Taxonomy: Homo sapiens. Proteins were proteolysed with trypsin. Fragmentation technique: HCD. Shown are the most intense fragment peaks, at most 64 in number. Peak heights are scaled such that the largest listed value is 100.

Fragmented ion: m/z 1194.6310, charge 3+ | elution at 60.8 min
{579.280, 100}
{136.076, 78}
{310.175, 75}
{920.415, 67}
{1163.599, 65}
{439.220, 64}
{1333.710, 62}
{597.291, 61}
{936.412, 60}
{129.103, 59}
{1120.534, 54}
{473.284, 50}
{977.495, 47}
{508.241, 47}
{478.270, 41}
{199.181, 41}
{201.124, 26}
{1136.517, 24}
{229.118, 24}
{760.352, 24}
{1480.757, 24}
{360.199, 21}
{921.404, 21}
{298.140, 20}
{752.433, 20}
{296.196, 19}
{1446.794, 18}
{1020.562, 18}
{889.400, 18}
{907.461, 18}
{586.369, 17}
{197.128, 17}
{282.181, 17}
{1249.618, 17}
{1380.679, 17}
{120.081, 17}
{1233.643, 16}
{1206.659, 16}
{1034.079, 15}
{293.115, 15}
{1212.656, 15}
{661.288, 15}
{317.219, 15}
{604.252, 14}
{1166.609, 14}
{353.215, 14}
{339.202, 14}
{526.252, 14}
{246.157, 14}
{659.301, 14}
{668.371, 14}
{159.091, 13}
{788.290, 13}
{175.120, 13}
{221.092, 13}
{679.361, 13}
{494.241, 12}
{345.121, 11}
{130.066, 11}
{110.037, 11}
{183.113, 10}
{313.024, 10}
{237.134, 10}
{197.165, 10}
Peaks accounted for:
| m/z | ion |
|---|---|
| 129.103 | y1-18 |
| 136.076 | immonium Y |
| 159.091 | immonium W |
| 183.113 | a2 |
| 201.124 | internal-LS |
| 221.092 | internal-GY |
| 229.118 | internal-VE |
| 282.181 | a3 |
| 293.115 | internal-YE |
| 310.175 | b3 |
| 439.220 | b4 |
| 478.270 | y4 |
| 508.241 | b5-18 |
| 526.252 | b5 |
| 579.280 | b6-18 |
| 597.291 | b6 |
| 760.352 | b7 |
| 889.400 | b8 |
| 977.495 | y9 |
| 1163.599 | y11 |
| 1333.710 | y13 |
| 1446.794 | y14 |
Suggested sequence: (-17.03)-QVVESAYEVIKLKGYTSWAIGLSVADLAESIMK
Match confidence: good
PTMs: cyclisation to pyroglutamate on the N-terminus
Elemental formula: C164H261N37O50S
Calculated monoisotopic mass: 3580.8739 Da
Precursor error: -0.8 ppm
Explained intensity: 51%
Bond coverage: 11 of 32
From protein: L-lactate dehydrogenase A chain (LDHA, P00338)
Position in protein: 233-265
Order taken from the database: Q1-V3, V9-A19, G21-L22, S23-V24, A25-E29, S30-K33